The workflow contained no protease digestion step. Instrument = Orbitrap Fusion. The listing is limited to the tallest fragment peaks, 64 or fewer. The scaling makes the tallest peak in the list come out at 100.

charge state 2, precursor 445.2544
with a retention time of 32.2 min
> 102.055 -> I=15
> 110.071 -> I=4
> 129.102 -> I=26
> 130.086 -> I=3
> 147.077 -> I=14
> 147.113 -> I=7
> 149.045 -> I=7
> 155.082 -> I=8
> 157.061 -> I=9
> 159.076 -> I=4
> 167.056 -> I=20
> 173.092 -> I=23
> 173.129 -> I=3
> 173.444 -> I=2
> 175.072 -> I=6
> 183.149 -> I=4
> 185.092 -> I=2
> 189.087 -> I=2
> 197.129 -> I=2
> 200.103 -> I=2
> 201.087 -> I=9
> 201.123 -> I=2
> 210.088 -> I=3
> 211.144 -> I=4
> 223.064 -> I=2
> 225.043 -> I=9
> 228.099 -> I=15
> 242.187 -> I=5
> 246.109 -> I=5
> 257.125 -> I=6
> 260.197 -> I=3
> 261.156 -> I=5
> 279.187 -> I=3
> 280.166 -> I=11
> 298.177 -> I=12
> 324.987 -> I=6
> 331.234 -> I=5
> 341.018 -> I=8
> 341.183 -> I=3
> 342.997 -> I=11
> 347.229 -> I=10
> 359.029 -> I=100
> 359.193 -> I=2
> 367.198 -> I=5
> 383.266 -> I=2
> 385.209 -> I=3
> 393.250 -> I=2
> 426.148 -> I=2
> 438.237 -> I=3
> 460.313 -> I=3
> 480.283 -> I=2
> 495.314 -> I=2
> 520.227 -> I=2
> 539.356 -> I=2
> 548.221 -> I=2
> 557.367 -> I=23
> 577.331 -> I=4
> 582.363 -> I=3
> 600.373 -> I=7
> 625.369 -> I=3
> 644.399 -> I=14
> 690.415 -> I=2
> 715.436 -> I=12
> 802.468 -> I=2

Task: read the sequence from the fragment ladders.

The uncharged mass of the precursor at m/z 445.2544 (2+) is 888.494 Da.

y ions: C-terminus first, starting mass water plus a proton (19.018):
y1 147.113: +128.095 = K
y2 260.197: +113.084 = L/I
y3 347.229: +87.032 = S
y ion 644.399: +297.170 = an unread stretch
y ion 715.436: +71.037 = A
y ion 802.468: +87.032 = S
MH+ exceeds the last y ion by 87.03, corresponding to S

b series, read from the N-terminus, beginning at a proton (1.007):
b2 175.072: +174.065 = a gap that fits A + C, or S + S (order open)
b3 246.109: +71.037 = A
b4 359.193: +113.084 = L/I

From b 359.193, y 347.229 and the neutral mass: 184.09 = a gap that fits P + S (order open)

Together the steps give SSAL[gap 184.09]SLK, with each open stretch written as its mass. L = Leu or Ile.

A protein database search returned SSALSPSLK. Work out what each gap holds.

SP accounts for the 184.09 gap (calc. 184.085).
The whole peptide comes to 888.492 Da, against 888.494 measured.

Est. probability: 99%
Annotated peaks:
mz,ion
129.10,y1-H2O
228.10,b3-H2O
644.40,y6
147.08,a2
715.44,y7
298.18,internal LSP
280.17,internal LSP-H2O
347.23,y3
157.06,b2-H2O
147.11,y1
175.07,b2
242.19,y2-H2O
246.11,b3
130.09,y1-NH3
260.20,y2
341.18,b4-H2O
385.21,internal LSPS
802.47,y8
359.19,b4